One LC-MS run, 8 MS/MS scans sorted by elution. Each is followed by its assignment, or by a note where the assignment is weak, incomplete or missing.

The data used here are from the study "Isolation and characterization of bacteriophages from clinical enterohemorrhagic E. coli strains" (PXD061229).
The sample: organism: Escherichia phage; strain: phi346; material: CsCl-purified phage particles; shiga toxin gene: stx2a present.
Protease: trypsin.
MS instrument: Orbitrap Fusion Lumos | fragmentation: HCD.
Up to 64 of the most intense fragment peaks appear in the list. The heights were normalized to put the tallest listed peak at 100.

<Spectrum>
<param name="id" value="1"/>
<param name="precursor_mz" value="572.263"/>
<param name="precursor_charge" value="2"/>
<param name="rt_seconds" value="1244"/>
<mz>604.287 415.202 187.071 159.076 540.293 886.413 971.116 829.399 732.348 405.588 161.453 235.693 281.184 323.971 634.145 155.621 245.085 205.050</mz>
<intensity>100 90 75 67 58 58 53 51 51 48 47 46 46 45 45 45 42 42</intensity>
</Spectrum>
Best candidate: GEAGPQGPM[+15.9949]GAR 90%
Annotation: y6 = 604.29, y7 = 732.35, y8 = 829.40, y8++ = 415.20, y9 = 886.41, b2 = 187.07, a2 = 159.08

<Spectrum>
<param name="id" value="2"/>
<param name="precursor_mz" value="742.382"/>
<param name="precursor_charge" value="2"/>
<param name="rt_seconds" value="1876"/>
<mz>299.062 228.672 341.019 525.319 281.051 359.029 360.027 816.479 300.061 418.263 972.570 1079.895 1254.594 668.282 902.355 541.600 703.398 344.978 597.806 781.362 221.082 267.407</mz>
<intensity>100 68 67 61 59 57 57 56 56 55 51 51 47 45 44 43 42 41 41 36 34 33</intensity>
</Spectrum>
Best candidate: MQDHGVIAVDTAVK 90%
Annotation: y4 = 418.26, y7 = 703.40, y8 = 816.48, y10 = 972.57, b6 = 668.28, b7 = 781.36

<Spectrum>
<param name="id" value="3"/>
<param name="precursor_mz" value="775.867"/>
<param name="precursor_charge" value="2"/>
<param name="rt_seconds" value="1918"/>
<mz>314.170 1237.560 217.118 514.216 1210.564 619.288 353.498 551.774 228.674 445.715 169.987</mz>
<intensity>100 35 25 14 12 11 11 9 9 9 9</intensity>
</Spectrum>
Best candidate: LAEAINAEFADAC[+57.0215]R 60%
Annotation: y11 = 1237.56, y11++ = 619.29, b3 = 314.17

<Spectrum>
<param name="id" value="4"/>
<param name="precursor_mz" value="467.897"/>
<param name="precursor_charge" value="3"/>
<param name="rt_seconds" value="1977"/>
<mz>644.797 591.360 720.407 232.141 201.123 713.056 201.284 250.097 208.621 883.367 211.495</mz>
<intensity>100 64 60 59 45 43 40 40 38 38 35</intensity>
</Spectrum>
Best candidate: ISDDNHELFVGR 90%
Annotation: y2 = 232.14, y5 = 591.36, y6 = 720.41, y11++ = 644.80, b2 = 201.12

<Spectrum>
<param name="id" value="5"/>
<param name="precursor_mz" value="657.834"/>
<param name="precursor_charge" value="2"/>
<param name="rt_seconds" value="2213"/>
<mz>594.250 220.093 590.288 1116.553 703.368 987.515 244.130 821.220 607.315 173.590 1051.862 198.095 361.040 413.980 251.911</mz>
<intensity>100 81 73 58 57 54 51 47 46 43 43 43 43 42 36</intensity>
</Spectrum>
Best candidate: TPEGNLISDVNR 90%
Annotation: y5 = 590.29, y6 = 703.37, y9 = 987.52, y10 = 1116.55, y11++ = 607.32

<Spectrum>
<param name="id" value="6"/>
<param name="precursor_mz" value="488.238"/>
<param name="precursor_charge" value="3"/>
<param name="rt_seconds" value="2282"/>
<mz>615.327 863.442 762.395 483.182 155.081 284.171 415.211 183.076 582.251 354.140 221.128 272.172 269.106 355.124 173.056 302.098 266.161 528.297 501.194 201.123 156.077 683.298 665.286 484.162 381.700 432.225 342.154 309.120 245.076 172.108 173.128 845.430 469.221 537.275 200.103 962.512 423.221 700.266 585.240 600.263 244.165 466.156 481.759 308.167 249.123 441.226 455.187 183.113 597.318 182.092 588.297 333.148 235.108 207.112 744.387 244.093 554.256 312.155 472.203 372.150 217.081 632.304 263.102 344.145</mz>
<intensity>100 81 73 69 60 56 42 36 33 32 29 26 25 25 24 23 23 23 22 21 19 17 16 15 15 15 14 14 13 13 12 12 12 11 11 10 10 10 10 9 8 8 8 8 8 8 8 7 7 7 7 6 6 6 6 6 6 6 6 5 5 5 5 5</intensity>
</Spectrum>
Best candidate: QAGDEVTFSIMHK 99%
Annotation: y2 = 284.17, y3 = 415.21, y4 = 528.30, y5 = 615.33, y5++ = 308.17, y6 = 762.40, y6++ = 381.70, y7 = 863.44, y7++ = 432.23, y8 = 962.51, y8++ = 481.76, y11++ = 632.30, b2 = 200.10, b4 = 372.15, b5 = 501.19, b6 = 600.26, y2-H2O = 266.16, y5-H2O = 597.32, y6-H2O = 744.39, y7-H2O = 845.43, y7-H2O++ = 423.22, y9-H2O++ = 537.28, b2-H2O = 182.09, b2-NH3 = 183.08, b4-H2O = 354.14, b4-NH3 = 355.12, b5-H2O = 483.18, b5-NH3 = 484.16, b6-H2O = 582.25, b7-H2O = 683.30, a2 = 172.11, int(GD) = 173.06, int(VT-CO) = 173.13, int(VT-H2O) = 183.11, int(VT) = 201.12, int(FS-CO) = 207.11, int(DE-CO) = 217.08, int(TF-CO) = 221.13, int(FS) = 235.11, int(AGD) = 244.09, int(DE) = 245.08, int(TF) = 249.12, int(MH) = 269.11, int(GDE) = 302.10, int(DEV) = 344.15, int(SIMH) = 469.22

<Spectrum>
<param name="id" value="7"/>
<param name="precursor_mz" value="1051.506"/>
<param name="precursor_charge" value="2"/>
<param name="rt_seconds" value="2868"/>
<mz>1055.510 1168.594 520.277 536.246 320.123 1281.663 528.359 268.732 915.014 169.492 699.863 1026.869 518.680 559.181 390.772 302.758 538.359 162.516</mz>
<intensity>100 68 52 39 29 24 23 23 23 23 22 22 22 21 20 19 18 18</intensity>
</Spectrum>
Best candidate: GDFVADDTILPTAEHPEFK 90%
Annotation: y4 = 520.28, y9 = 1055.51, y10 = 1168.59, b3 = 320.12, int(PTAEH) = 536.25

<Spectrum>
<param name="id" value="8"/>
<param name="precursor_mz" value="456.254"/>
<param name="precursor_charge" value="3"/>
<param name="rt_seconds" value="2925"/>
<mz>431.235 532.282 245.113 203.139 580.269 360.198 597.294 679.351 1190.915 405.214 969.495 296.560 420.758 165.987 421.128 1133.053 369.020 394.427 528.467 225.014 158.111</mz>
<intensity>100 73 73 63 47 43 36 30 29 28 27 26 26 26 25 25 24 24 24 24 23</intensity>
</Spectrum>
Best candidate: LYQVALFTAANR 90%
Annotation: y3 = 360.20, y4 = 431.24, y5 = 532.28, y6 = 679.35, b3 = 405.21